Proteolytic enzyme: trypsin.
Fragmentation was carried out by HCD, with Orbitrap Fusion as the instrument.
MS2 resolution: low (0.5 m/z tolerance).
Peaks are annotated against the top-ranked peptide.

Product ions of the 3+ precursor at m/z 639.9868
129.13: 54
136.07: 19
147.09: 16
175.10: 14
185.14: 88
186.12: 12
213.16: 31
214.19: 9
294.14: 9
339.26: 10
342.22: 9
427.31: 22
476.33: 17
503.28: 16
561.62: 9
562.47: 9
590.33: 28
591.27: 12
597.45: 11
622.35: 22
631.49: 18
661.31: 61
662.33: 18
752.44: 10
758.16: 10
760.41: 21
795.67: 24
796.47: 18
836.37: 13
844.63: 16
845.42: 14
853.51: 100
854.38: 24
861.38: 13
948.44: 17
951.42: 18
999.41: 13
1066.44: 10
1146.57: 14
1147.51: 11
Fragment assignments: y1-H2O (129.13); Imm-Y (136.07); y1 (147.09); a2 (185.14); b2 (213.16); y2 (294.14); y13²⁺ (752.44); y7 (836.37); y15-H2O²⁺ (844.63); y15²⁺ (853.51); y8 (999.41); y9 (1146.57); y9 iso1 (1147.51)
First choice: LVDSNGSVFYSRNGQFK, 99%
Modified residues: none; Chemical formula: C85H128N24O27; Calculated mass: 1916.9381 Da; Mass error: +0.3 ppm; Share of listed intensity explained: 46%; Bond coverage: 7 of 16; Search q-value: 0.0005; Measured neutral mass: 1916.939 Da; Residues the ladder does not order: L1-V2, D3-S4, N5-V8, S11-Q15